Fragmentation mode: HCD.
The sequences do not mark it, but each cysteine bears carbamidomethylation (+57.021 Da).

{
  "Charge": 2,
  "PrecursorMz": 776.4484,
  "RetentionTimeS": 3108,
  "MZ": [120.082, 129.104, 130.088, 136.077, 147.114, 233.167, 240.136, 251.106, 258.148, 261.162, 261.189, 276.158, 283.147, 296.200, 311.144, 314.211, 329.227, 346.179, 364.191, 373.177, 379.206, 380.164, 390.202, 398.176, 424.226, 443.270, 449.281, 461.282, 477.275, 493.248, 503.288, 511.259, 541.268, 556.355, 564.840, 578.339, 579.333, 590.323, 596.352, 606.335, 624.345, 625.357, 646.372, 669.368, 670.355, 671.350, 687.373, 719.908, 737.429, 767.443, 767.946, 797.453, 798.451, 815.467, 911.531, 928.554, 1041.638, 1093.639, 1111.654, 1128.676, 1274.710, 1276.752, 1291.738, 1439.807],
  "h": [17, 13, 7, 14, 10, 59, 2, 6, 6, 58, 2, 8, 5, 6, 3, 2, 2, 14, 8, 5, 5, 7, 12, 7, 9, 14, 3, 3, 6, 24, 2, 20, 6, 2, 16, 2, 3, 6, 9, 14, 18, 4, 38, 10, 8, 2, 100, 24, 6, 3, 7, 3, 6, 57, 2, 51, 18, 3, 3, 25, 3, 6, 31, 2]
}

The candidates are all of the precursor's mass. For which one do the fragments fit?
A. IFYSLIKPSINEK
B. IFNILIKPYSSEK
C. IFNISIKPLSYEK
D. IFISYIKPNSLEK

A, IFYSLIKPSINEK. Matches among the b and y ions: 20 for A, 7 for B, 7 for C and 14 for D.

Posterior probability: 99%
Ions assigned: 147.114 (y1); 276.158 (y2); 390.202 (y3); 503.288 (y4); 590.323 (y5); 687.373 (y6); 815.467 (y7); 928.554 (y8); 1041.638 (y9); 1128.676 (y10); 564.840 (y10 2+); 1291.738 (y11); 646.372 (y11 2+); 719.908 (y12 2+); 261.162 (b2); 424.226 (b3); 511.259 (b4); 624.345 (b5); 737.429 (b6); 1276.752 (b11); 129.104 (y1-H2O); 130.088 (y1-NH3); 258.148 (y2-H2O); 373.177 (y3-NH3); 669.368 (y6-H2O); 797.453 (y7-H2O); 911.531 (y8-NH3); 1111.654 (y10-NH3); 1274.710 (y11-NH3); 493.248 (b4-H2O); 606.335 (b5-H2O); 233.167 (a2); 596.352 (a5); 767.443 (precursor-H2O 2+); 251.106 (internal YS); 283.147 (internal FY-CO); 296.200 (internal SLI-H2O); 311.144 (internal FY); 314.211 (internal SLI); 346.179 (internal YSL-H2O); 364.191 (internal YSL); 380.164 (internal FYS-H2O); 398.176 (internal FYS); 477.275 (internal YSLI); 541.268 (internal PSINE); 120.082 (Imm-F); 136.077 (Imm-Y)